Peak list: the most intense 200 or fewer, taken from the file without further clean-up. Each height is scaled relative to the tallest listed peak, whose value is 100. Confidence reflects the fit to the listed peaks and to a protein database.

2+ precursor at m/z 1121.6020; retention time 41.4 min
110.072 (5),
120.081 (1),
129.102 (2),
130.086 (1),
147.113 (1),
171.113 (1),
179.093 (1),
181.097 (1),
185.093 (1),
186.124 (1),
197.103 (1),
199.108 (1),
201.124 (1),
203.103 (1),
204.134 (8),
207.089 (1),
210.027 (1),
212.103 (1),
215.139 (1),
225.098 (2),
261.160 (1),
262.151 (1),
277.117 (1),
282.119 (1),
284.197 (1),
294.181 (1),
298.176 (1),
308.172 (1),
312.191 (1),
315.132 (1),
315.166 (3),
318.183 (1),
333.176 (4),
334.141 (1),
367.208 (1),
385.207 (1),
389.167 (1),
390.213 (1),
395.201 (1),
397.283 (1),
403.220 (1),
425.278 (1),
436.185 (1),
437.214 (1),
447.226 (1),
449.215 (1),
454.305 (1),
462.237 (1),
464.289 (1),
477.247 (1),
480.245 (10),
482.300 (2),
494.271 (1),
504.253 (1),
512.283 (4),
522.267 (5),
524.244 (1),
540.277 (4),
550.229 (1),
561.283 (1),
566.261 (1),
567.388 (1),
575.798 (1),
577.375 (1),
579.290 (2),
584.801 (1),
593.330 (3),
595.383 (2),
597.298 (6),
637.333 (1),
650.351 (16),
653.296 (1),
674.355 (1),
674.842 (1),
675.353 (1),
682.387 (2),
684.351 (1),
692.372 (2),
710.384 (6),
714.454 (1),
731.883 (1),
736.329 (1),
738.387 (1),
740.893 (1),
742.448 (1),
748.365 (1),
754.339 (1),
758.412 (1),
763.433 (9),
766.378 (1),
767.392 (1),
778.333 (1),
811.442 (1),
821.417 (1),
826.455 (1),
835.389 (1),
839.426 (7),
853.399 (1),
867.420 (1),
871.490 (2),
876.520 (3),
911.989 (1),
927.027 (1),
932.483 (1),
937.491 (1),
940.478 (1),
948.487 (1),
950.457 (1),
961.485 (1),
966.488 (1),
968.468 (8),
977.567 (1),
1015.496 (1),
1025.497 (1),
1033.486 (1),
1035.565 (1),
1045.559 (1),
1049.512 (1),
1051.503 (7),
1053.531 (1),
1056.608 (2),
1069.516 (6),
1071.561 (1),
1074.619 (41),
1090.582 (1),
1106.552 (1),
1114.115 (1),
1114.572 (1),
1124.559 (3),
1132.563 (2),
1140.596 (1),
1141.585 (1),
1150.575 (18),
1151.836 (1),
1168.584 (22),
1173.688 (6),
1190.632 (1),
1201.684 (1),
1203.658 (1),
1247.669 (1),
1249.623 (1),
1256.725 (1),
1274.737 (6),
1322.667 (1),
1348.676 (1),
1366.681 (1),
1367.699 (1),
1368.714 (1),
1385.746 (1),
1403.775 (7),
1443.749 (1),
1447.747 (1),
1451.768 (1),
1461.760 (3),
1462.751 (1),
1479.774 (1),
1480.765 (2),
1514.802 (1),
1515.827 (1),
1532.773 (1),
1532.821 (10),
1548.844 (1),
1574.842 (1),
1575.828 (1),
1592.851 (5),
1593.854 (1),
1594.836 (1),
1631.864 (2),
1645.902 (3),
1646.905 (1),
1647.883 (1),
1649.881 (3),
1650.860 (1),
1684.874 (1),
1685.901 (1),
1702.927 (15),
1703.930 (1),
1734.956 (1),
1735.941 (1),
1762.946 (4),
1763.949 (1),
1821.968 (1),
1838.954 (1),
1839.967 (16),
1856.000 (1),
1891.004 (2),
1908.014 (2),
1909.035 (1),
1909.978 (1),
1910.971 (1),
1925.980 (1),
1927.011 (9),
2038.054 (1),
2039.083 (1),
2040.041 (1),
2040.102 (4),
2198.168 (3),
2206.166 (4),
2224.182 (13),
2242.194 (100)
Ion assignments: no assignments
Proposed sequence: unassigned

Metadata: The sample comes from Acanthamoeba castellanii str. Neff. Sample conditions: strain: Neff; material: purified mature cyst walls. Proteolytic enzyme: trypsin.